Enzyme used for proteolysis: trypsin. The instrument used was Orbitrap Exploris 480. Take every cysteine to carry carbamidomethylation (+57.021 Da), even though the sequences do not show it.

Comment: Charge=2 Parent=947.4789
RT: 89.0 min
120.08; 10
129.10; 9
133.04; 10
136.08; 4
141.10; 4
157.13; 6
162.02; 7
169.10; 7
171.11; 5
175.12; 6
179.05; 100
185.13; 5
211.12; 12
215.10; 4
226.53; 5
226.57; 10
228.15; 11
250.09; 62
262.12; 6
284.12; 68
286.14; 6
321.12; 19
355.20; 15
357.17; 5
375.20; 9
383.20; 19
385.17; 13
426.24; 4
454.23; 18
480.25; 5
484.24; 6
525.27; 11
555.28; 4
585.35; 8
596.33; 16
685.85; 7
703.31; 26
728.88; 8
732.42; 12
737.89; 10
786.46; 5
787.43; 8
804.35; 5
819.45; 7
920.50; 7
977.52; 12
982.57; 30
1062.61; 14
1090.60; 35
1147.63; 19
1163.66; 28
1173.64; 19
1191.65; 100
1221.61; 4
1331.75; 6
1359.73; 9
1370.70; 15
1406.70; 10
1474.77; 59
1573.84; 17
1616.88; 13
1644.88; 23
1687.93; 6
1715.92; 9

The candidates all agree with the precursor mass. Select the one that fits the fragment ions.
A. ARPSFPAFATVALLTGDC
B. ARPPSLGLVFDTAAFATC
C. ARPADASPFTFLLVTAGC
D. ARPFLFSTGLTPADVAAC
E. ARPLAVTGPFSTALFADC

Option D. Matched b and y ions by option: 3 for A, 3 for B, 3 for C, 21 for D and 3 for E.

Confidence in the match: confident, 99%
Annotation: [(120.08, "imm F"), (133.04, "imm C(cam)"), (141.10, "internal-PA-28"), (169.10, "internal-PA"), (171.11, "internal-GL"), (179.05, "y1"), (211.12, "b2-17"), (215.10, "internal-DV"), (228.15, "b2"), (250.09, "y2"), (284.12, "internal-PAD"), (286.14, "internal-ADV"), (321.12, "y3"), (385.17, "internal-TPAD"), (454.23, "internal-PADVA"), (480.25, "b9-18^2"), (525.27, "internal-PADVAA"), (585.35, "b5"), (596.33, "b11^2"), (703.31, "y7"), (728.88, "b14-18^2"), (732.42, "b6"), (737.89, "b14^2"), (787.43, "b15^2"), (804.35, "y8"), (819.45, "b7"), (920.50, "b8"), (977.52, "b9"), (1062.61, "a10"), (1090.60, "b10"), (1163.66, "a11"), (1173.64, "b11-18"), (1191.65, "b11"), (1331.75, "a13"), (1359.73, "b13"), (1474.77, "b14"), (1573.84, "b15"), (1616.88, "a16"), (1644.88, "b16"), (1715.92, "b17")]